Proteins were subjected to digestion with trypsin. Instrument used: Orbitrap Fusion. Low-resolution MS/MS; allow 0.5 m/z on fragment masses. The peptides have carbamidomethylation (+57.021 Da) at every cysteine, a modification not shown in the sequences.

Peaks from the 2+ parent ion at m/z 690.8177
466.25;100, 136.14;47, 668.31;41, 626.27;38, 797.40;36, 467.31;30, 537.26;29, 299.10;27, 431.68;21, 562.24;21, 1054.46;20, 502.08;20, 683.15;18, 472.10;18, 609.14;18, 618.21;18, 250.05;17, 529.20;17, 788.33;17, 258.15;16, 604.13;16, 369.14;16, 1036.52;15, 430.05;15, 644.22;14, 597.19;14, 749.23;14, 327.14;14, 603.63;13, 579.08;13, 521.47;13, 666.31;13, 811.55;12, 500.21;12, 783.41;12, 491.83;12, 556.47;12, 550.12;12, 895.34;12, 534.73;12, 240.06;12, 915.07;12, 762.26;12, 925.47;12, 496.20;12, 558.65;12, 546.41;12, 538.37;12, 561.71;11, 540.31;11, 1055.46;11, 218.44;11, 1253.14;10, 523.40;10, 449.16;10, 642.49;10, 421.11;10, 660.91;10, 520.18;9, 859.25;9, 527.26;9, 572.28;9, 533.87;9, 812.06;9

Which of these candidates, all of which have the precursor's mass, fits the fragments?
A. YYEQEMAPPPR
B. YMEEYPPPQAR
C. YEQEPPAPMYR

A (YYEQEMAPPPR). Matched b and y ions: 11 for A, 1 for B and 3 for C.

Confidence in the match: high
Peak identities: y3 at 369.14, y4 at 466.25, y5 at 537.26, y6 at 668.31, y7 at 797.40, y8 at 925.47, y9 at 1054.46, b2 at 327.14, a2 at 299.10, y4+i at 467.31, y5+i at 538.37, y9+i at 1055.46